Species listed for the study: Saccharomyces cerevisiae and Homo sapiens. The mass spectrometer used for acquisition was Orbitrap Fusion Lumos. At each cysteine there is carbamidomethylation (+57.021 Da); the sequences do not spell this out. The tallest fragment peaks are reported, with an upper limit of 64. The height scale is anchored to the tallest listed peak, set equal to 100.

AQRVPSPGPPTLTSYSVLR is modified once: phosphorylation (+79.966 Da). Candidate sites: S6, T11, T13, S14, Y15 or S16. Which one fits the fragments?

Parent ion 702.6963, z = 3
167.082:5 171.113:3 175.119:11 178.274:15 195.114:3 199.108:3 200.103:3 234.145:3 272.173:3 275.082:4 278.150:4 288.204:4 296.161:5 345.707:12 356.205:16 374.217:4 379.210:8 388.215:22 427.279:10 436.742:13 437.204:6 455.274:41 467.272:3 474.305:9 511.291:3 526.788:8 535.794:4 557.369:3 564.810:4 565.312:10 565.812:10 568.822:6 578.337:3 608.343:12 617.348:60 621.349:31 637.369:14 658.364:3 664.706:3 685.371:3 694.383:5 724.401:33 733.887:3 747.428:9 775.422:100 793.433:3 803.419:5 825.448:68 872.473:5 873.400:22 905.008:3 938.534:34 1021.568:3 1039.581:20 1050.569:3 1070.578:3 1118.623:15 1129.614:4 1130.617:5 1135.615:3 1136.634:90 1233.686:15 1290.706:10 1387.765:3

Take y11 2+ at 617.348, b8 at 873.400 and y10 at 1136.634: this evidence fits S6 and not T11. Modification at S6 explains y11 2+ at 617.348, y7 at 825.448 and y10 at 1136.634; modification at T13 does not. The signal assigned to y11 2+ at 617.348, y7 at 825.448 and y10 at 1136.634 is compatible with S6 and not with S14. Site = S6; peptide = AQRVPS[Phospho]PGPPTLTSYSVLR.

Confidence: 99%
Interpreted peaks: 171.113: PT-CO internal; 175.119: y1; 195.114: PP internal; 199.108: PT internal; 200.103: b2; 278.150: PPT-H2O internal; 288.204: y2; 296.161: PPT internal; 356.205: b3; 388.215: b8-H3PO4 2+; 427.279: a4; 436.742: b9-H3PO4 2+; 437.204: b8 2+; 455.274: b4; 474.305: y4; 511.291: y9-H2O 2+; 535.794: b11-H3PO4 2+; 568.822: y10 2+; 608.343: y11-H2O 2+; 617.348: y11 2+; 621.349: b6-H3PO4; 637.369: y5; 694.383: y13 2+; 724.401: y6; 775.422: b8-H3PO4; 825.448: y7; 872.473: b9-H3PO4; 873.400: b8; 905.008: y17-H3PO4 2+; 938.534: y8; 1021.568: y9-H2O; 1039.581: y9; 1070.578: b11-H3PO4; 1118.623: y10-H2O; 1136.634: y10; 1233.686: y11; 1290.706: y12; 1387.765: y13